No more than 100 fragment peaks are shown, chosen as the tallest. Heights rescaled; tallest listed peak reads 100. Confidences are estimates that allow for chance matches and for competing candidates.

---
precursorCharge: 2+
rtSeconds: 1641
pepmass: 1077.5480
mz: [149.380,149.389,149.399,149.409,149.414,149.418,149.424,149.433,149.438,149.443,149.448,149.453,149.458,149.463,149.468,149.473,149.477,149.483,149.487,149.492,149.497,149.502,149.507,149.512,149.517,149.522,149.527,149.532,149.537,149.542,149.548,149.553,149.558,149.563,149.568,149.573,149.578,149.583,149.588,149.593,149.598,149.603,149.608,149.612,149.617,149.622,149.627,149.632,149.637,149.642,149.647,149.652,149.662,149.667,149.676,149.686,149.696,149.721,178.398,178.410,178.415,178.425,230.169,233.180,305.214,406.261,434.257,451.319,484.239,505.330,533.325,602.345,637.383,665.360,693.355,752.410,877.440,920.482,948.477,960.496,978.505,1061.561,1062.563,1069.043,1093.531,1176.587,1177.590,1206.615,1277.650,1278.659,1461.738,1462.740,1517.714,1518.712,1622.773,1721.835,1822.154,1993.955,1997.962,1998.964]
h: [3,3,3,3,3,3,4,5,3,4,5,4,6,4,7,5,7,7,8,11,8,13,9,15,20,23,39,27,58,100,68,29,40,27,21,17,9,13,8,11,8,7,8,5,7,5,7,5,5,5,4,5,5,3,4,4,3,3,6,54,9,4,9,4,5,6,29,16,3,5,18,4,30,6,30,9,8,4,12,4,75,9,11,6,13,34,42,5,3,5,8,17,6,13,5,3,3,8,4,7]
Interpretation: [TMTpro]-EVC[Carbamidomethyl]PSAIDPEDGEK[TMTpro], probability 99%
Mods: a TMTpro tag on the N-terminus, carbamidomethylation on C3 and a TMTpro tag on K14; Formula: C79[13C]14H150N18[15N]4O33S; Theoretical neutral mass: 2153.0807 Da; Precursor error: +0.3 ppm; Bonds covered: 10 of 13; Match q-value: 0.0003; Protein's organism: Homo sapiens; Measured neutral mass: 2153.081 Da; Residues the ladder does not order: P4-S5, P9-E10, G12-E13
Labelled peaks:
y1	451.319
y3	637.383
y4	752.410
y6	978.505
y7	1093.531
y8	1206.615
y9	1277.650
y11	1461.738
b1	434.257
b2	533.325
b3	693.355
b5	877.440
b6	948.477
b7	1061.561
b8	1176.587
b11	1517.714
y6-H2O	960.496
a1	406.261
a2	505.330
a3	665.360
a6	920.482
precursor-NH3^2	1069.043
int PSAID	484.239
intact tag	305.214
b7+i	1062.563
b8+i	1177.590
y9+i	1278.659

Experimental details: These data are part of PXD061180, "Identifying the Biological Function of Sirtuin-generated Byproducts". The analysed material came from Homo sapiens. Sample conditions: strain: HCT116; material: cell lysate; extract: soluble fraction after 48-58 °C heat gradient; multiplexed treatments: water control, O-acetyl-ADP-ribose, ADP-ribose, nicotinamide, NAD, AMP (1 mM each). The protease here was trypsin. Data were collected with HCD fragmentation on Orbitrap Fusion Lumos.